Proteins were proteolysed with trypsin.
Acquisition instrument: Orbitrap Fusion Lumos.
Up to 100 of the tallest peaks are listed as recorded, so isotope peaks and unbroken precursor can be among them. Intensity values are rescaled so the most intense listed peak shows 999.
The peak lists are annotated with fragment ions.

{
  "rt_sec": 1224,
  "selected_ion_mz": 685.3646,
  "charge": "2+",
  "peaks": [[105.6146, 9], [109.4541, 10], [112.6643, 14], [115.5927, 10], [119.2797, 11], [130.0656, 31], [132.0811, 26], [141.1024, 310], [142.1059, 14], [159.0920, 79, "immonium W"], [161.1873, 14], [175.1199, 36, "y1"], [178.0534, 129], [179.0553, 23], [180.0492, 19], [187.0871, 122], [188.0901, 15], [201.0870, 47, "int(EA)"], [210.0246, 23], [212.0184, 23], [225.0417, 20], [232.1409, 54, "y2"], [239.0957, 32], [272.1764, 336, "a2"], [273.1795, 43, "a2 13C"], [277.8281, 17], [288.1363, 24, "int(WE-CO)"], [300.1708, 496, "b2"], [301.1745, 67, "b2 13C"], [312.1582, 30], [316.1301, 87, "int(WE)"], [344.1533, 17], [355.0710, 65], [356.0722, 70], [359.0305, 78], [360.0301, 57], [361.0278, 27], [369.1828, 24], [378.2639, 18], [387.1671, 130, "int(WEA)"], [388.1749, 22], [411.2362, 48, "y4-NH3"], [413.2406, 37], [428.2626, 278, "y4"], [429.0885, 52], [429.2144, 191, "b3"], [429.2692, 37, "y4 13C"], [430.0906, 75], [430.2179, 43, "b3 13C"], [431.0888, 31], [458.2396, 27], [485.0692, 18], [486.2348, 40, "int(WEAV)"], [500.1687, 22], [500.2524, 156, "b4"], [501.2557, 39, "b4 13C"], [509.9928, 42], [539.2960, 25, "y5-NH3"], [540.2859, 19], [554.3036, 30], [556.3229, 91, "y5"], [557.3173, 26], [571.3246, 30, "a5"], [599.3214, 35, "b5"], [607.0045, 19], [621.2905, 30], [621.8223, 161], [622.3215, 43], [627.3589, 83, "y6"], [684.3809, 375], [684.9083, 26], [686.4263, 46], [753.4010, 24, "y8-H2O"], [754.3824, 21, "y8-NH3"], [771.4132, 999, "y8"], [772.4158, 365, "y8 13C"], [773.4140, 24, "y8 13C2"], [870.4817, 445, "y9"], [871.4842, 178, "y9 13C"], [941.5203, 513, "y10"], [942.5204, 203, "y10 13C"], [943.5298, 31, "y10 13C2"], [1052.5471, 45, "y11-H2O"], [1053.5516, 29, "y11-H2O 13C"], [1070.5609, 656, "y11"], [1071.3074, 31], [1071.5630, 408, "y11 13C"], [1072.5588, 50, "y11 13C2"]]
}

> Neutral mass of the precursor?
1368.715 Da, i.e. (m/z − 1.00728) × 2.

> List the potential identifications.
#1 LWEAVSGAQPVGR (firm, 99%)

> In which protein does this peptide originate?
Zinc finger protein 346 (ZNF346, Q9UL40), residues 44 to 56.